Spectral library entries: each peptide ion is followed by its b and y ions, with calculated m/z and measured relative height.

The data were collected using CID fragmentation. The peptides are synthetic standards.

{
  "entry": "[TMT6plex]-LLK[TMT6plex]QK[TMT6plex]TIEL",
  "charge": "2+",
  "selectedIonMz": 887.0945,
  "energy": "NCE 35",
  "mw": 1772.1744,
  "peaks": [[343.2543, 0.040, "b(1)"], [374.2286, 0.010, "y(3)"], [456.3383, 0.030, "b(2)"], [475.2762, 0.110, "y(4)"], [649.9600, 0.180, "b(5)²⁺"], [659.4290, 0.040, "y(7)²⁺"], [700.4838, 0.360, "b(6)²⁺"], [715.9709, 0.090, "y(8)²⁺"], [757.0259, 0.350, "b(7)²⁺"], [813.5963, 0.080, "b(3)"], [821.5472, 1.000, "b(8)²⁺"], [832.5341, 0.060, "y(5)"], [941.6548, 0.050, "b(4)"], [960.5927, 0.070, "y(6)"], [1317.8506, 0.060, "y(7)"], [1430.9347, 0.070, "y(8)"]]
}

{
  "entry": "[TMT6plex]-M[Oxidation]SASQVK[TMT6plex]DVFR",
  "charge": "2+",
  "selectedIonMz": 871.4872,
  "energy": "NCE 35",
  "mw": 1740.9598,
  "peaks": [[322.1874, 0.050, "y(2)"], [377.2056, 0.110, "b(1)"], [421.2558, 1.000, "y(3)"], [464.2376, 0.030, "b(2)"], [535.2748, 0.030, "b(3)"], [536.2827, 0.130, "y(4)"], [560.8375, 0.030, "y(7)²⁺"], [604.3535, 0.050, "y(8)²⁺"], [622.3068, 0.060, "b(4)"], [661.3629, 0.140, "b(8)²⁺"], [683.3880, 0.100, "y(10)²⁺"], [710.8972, 0.040, "b(9)²⁺"], [750.3654, 0.050, "b(5)"], [784.4313, 0.120, "b(10)²⁺"], [849.4338, 0.140, "b(6)"], [893.5406, 0.160, "y(5)"], [992.6090, 0.100, "y(6)"], [1120.6676, 0.070, "y(7)"], [1206.6917, 0.080, "b(7)"], [1207.6996, 0.200, "y(8)"], [1278.7367, 0.110, "y(9)"], [1321.7186, 0.710, "b(8)"], [1365.7688, 0.220, "y(10)"], [1420.7870, 0.060, "b(9)"], [1567.8555, 0.090, "b(10)"]]
}

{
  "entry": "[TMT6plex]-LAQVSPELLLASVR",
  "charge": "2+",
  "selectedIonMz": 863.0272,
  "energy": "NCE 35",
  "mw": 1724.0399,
  "peaks": [[343.2543, 0.330, "b(1)"], [361.2194, 0.020, "y(3)"], [386.2580, 0.050, "y(7)²⁺"], [414.2914, 0.350, "b(2)"], [432.2565, 0.050, "y(4)"], [542.3500, 0.750, "b(3)"], [545.3406, 0.070, "y(5)"], [641.4184, 0.540, "b(4)"], [658.4246, 0.060, "y(6)"], [728.4504, 0.540, "b(5)"], [771.5087, 0.260, "y(7)"], [900.5513, 0.030, "y(8)"], [954.5458, 0.260, "b(7)"], [997.6041, 0.590, "y(9)"], [1067.6299, 0.200, "b(8)"], [1084.6361, 1.000, "y(10)"], [1180.7139, 0.150, "b(9)"], [1183.7045, 0.490, "y(11)"], [1293.7980, 0.160, "b(10)"], [1311.7631, 0.370, "y(12)"], [1364.8351, 0.110, "b(11)"], [1382.8002, 0.620, "y(13)"], [1451.8671, 0.030, "b(12)"], [1550.9355, 0.030, "b(13)"]]
}

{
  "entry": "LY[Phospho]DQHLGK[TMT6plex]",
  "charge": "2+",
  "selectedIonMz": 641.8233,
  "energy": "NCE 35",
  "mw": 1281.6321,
  "peaks": [[342.2237, 0.060, "y(4)²⁺"], [357.1210, 0.070, "b(2)"], [376.2757, 0.240, "y(1)"], [406.2530, 0.040, "y(5)²⁺"], [433.2972, 1.000, "y(2)"], [463.7665, 0.120, "y(6)²⁺"], [472.1479, 0.210, "b(3)"], [546.3813, 0.700, "y(3)"], [585.2813, 0.070, "y(7)²⁺"], [600.2065, 0.170, "b(4)"], [683.4402, 0.320, "y(4)"], [737.2654, 0.330, "b(5)"], [811.4988, 0.100, "y(5)"], [850.3495, 0.500, "b(6)"], [907.3710, 0.110, "b(7)"], [926.5257, 0.040, "y(6)"]]
}

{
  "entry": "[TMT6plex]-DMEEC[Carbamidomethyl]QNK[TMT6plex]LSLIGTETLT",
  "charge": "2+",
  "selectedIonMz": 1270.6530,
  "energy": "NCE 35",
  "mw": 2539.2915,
  "peaks": [[476.2376, 0.031, "b(2)"], [605.2802, 0.141, "b(3)"], [734.3228, 0.219, "b(4)"], [803.9021, 0.266, "b(9)²⁺"], [847.4771, 0.469, "y(8)"], [903.9953, 0.781, "y(14)²⁺"], [960.5022, 1.000, "b(12)²⁺"], [989.0129, 0.266, "b(13)²⁺"], [1022.4120, 0.094, "b(6)"], [1039.5367, 0.234, "b(14)²⁺"], [1136.4550, 0.078, "b(7)"], [1154.5819, 0.594, "b(16)²⁺"], [1404.8511, 0.031, "y(11)"], [1493.7129, 0.109, "b(8)"], [1518.8940, 0.031, "y(12)"], [1606.7969, 0.125, "b(9)"], [1693.8290, 0.047, "b(10)"], [1806.9131, 0.078, "b(11)"], [1919.9971, 0.047, "b(12)"]]
}

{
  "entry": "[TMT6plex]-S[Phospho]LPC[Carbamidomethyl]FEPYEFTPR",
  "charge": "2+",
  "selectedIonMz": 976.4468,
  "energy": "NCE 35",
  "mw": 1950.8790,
  "peaks": [[373.2194, 0.040, "y(3)"], [397.1686, 0.120, "b(1)"], [510.2526, 0.050, "b(2)"], [520.2878, 0.150, "y(4)"], [593.2824, 0.020, "y(9)²⁺"], [607.3054, 0.010, "b(3)"], [649.3304, 0.060, "y(5)"], [673.2977, 0.020, "y(10)²⁺"], [721.8241, 0.080, "y(11)²⁺"], [767.3361, 0.060, "b(4)"], [778.3661, 0.030, "y(12)²⁺"], [812.3937, 0.070, "y(6)"], [909.4465, 0.980, "y(7)"], [914.4045, 0.180, "b(5)"], [1038.4891, 0.160, "y(8)"], [1043.4470, 0.400, "b(6)"], [1140.4998, 0.010, "b(7)"], [1185.5575, 0.110, "y(9)"], [1303.5631, 0.050, "b(8)"], [1345.5881, 0.050, "y(10)"], [1432.6057, 0.070, "b(9)"], [1442.6409, 1.000, "y(11)"], [1555.7250, 0.240, "y(12)"], [1579.6742, 0.040, "b(10)"], [1680.7218, 0.090, "b(11)"], [1777.7745, 0.020, "b(12)"]]
}

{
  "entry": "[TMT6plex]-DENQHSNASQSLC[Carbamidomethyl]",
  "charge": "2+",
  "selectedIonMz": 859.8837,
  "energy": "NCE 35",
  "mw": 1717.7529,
  "peaks": [[292.1326, 0.033, "y(2)"], [345.1971, 0.200, "b(1)"], [470.7197, 0.133, "b(6)²⁺"], [474.2397, 0.133, "b(2)"], [507.2232, 0.067, "y(4)"], [527.7412, 0.233, "b(7)²⁺"], [563.2598, 1.000, "b(8)²⁺"], [588.2827, 0.233, "b(3)"], [594.2552, 0.100, "y(5)"], [606.7758, 0.400, "b(9)²⁺"], [665.2923, 0.067, "y(6)"], [670.8051, 0.900, "b(10)²⁺"], [687.7888, 0.267, "y(12)²⁺"], [714.3210, 0.967, "b(11)²⁺"], [716.3412, 0.733, "b(4)"], [770.8631, 0.833, "b(12)²⁺"], [779.3352, 0.167, "y(7)"], [940.4322, 0.433, "b(6)"], [1003.4261, 0.233, "y(9)"], [1054.4751, 0.433, "b(7)"], [1125.5122, 0.700, "b(8)"], [1212.5443, 0.200, "b(9)"], [1245.5277, 0.033, "y(11)"], [1340.6028, 0.100, "b(10)"], [1374.5703, 0.067, "y(12)"]]
}

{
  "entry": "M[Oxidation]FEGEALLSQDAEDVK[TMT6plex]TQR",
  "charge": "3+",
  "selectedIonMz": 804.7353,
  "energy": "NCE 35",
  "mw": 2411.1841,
  "peaks": [[295.1111, 0.100, "b(2)"], [381.2452, 0.030, "y(4)²⁺"], [404.2252, 0.020, "y(3)"], [424.1537, 0.120, "b(3)"], [430.7794, 0.060, "y(5)²⁺"], [481.1751, 0.020, "b(4)"], [488.2929, 0.050, "y(6)²⁺"], [552.8141, 0.060, "y(7)²⁺"], [588.3327, 0.150, "y(8)²⁺"], [610.2177, 0.080, "b(5)"], [645.8462, 0.180, "y(9)²⁺"], [681.2549, 0.100, "b(6)"], [709.8755, 0.280, "y(10)²⁺"], [753.3915, 1.000, "y(11)²⁺"], [761.4831, 0.150, "y(4)"], [794.3389, 0.140, "b(7)"], [809.9335, 0.130, "y(12)²⁺"], [860.5515, 0.050, "y(5)"], [866.4756, 0.530, "y(13)²⁺"], [901.9941, 0.620, "y(14)²⁺"], [907.4230, 0.140, "b(8)"], [966.5154, 0.150, "y(15)²⁺"], [975.5784, 0.030, "y(6)"], [995.0261, 0.920, "y(16)²⁺"], [1004.9904, 0.030, "b(16)²⁺"], [1055.5143, 0.020, "b(17)²⁺"], [1059.5475, 0.640, "y(17)²⁺"], [1104.6211, 0.020, "y(7)"], [1119.5435, 0.090, "b(18)²⁺"], [1122.5135, 0.020, "b(10)"], [1133.0817, 0.060, "y(18)²⁺"], [1175.6582, 0.020, "y(8)"], [1237.5405, 0.010, "b(11)"], [1308.5776, 0.010, "b(12)"]]
}

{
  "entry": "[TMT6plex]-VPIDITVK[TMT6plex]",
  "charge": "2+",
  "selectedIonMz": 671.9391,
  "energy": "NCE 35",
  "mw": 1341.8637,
  "peaks": [[329.2386, 0.460, "b(1)"], [376.2757, 0.130, "y(1)"], [475.3441, 0.060, "y(2)"], [507.8235, 0.040, "y(7)²⁺"], [539.3754, 0.030, "b(3)"], [576.3918, 0.110, "y(3)"], [654.4024, 0.330, "b(4)"], [689.4759, 0.330, "y(4)"], [767.4865, 0.040, "b(5)"], [804.5028, 0.070, "y(5)"], [868.5341, 0.030, "b(6)"], [917.5869, 0.020, "y(6)"], [967.6025, 0.030, "b(7)"], [1014.6396, 1.000, "y(7)"]]
}

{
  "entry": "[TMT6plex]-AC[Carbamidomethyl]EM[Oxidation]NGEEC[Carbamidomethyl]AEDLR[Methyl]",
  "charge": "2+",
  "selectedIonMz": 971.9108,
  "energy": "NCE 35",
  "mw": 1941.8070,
  "peaks": [[301.2073, 0.040, "b(1)"], [302.2187, 0.730, "y(2)"], [417.2456, 0.080, "y(3)"], [461.2380, 0.080, "b(2)"], [546.2882, 0.030, "y(4)"], [590.2806, 0.180, "b(3)"], [617.3253, 0.040, "y(5)"], [737.3160, 0.050, "b(4)"], [741.7954, 0.020, "y(12)²⁺"], [777.3560, 0.150, "y(6)"], [821.8107, 0.030, "y(13)²⁺"], [851.3589, 0.120, "b(5)"], [906.3986, 0.250, "y(7)"], [908.3804, 0.270, "b(6)"], [1035.4412, 0.010, "y(8)"], [1037.4230, 0.150, "b(7)"], [1092.4626, 0.160, "y(9)"], [1166.4656, 0.160, "b(8)"], [1206.5055, 0.070, "y(10)"], [1326.4962, 0.030, "b(9)"], [1353.5409, 0.080, "y(11)"], [1397.5333, 0.060, "b(10)"], [1482.5835, 0.020, "y(12)"], [1526.5759, 0.080, "b(11)"], [1641.6028, 1.000, "b(12)"], [1642.6141, 0.440, "y(13)"], [1754.6869, 0.070, "b(13)"]]
}

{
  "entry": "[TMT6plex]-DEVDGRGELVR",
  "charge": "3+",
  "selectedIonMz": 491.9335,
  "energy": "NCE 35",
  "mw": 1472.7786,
  "peaks": [[175.1190, 0.010, "y(1)"], [345.1971, 0.010, "b(1)"], [387.2714, 0.010, "y(3)"], [393.7327, 1.000, "y(7)²⁺"], [451.2462, 0.010, "y(8)²⁺"], [474.2397, 0.030, "b(2)"], [500.7803, 0.020, "y(9)²⁺"], [544.2645, 0.020, "b(8)²⁺"], [565.3016, 0.010, "y(10)²⁺"], [573.3082, 0.020, "b(3)"], [600.8065, 0.020, "b(9)²⁺"], [650.3408, 0.040, "b(10)²⁺"], [688.3351, 0.340, "b(4)"]]
}